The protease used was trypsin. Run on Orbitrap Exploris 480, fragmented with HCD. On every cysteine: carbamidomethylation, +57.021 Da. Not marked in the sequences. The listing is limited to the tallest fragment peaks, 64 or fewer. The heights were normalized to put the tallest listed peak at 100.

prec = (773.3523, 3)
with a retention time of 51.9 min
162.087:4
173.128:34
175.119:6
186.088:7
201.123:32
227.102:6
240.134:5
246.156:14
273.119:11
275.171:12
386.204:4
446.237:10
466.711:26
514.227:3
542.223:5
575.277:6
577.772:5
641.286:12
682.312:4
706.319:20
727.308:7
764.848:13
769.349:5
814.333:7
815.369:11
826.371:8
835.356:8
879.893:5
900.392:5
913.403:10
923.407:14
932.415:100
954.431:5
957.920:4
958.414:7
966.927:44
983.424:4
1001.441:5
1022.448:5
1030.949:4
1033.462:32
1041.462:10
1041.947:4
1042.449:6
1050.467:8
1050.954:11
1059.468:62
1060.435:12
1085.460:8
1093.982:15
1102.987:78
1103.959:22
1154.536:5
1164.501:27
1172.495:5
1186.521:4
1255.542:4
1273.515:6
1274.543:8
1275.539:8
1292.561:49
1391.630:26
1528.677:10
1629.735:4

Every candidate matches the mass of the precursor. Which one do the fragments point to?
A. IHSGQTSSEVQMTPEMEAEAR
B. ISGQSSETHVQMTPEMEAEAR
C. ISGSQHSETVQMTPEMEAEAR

Candidate B. Per candidate, the matched b and y ions number 15 for A, 26 for B and 20 for C.

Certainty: almost certain, 99%
Explained peaks: 175.119 -> y1, 246.156 -> y2, 446.237 -> y4, 575.277 -> y5, 706.319 -> y6, 835.356 -> y7, 932.415 -> y8, 466.711 -> y8^2, 1033.462 -> y9, 1164.501 -> y10, 1292.561 -> y11, 1391.630 -> y12, 1528.677 -> y13, 764.848 -> y13^2, 1629.735 -> y14, 815.369 -> y14^2, 879.893 -> y15^2, 923.407 -> y16^2, 966.927 -> y17^2, 1030.949 -> y18^2, 1059.468 -> y19^2, 1102.987 -> y20^2, 201.123 -> b2, 386.204 -> b4, 1154.536 -> b11, 577.772 -> b11^2, 1274.543 -> y11-18, 1275.539 -> y11-17, 957.920 -> y17-18^2, 958.414 -> y17-17^2, 1022.448 -> y18-17^2, 1050.467 -> y19-18^2, 1050.954 -> y19-17^2, 1093.982 -> y20-18^2, 240.134 -> b3-18, 173.128 -> a2, 186.088 -> int(GQ), 227.102 -> int(PE), 273.119 -> int(SGQ)